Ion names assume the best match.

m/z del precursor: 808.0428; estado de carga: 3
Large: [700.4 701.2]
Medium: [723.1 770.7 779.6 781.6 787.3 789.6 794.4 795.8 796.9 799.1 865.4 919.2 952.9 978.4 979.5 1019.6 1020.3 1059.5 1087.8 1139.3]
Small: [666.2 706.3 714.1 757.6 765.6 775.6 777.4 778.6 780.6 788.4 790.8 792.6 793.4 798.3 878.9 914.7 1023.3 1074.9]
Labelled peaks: 666.2 (y6) | 794.4 (y7) | 865.4 (y8) | 978.4 (y9) | 1087.8 (y19^2) | 723.1 (b12^2) | 779.6 (b13^2) | 878.9 (b15^2) | 770.7 (b13-H2O^2)
Best match: FTEGGFRDWGYQLAQDEFGAK [90%]
Mods: none
Molecular formula: C111H152N28O34
Precursor error: +1.6 ppm
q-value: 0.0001
Observed mass: 2421.107 Da

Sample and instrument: The study covers Bathymodiolus thermophilus and Bathymodiolus azoricus. The sample: material: gill tissue. Enzyme used for proteolysis: trypsin. Expect fragment mass errors of up to 0.5 m/z.